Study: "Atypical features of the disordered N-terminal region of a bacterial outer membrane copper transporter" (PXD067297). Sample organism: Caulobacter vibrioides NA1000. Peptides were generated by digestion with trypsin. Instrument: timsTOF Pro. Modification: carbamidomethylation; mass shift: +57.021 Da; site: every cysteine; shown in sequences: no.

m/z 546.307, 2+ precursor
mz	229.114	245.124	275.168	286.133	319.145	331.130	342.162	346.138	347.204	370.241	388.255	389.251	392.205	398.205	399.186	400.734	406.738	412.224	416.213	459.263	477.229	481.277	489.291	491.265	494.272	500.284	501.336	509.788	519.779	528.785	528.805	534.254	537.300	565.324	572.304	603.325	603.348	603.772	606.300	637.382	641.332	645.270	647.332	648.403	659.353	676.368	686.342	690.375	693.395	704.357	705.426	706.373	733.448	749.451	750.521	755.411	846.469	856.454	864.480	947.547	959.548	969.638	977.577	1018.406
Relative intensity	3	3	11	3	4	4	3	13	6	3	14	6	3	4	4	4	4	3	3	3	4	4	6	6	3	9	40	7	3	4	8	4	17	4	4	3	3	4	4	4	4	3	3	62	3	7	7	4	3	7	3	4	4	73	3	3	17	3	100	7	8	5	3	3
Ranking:
* GGLDTFLLGAK | 99%
Modified residues: none
Theoretical neutral mass: 1090.6023 Da
Explained intensity: 66%
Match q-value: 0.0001
Protein: Large ribosomal subunit protein bL28 (rpmB, B8H0R5)
Location: 63-73
Measured neutral mass: 1090.599 Da
Peak annotations:
275.168	y3
370.241	y4-H2O
388.255	y4
477.229	internal LDTF
489.291	y9(2+)
501.336	y5
537.300	precursor-H2O(2+)
648.403	y6
676.368	a7
686.342	b7-H2O
704.357	b7
749.451	y7
846.469	y8-H2O
856.454	b9-H2O
864.480	y8
959.548	y9-H2O
977.577	y9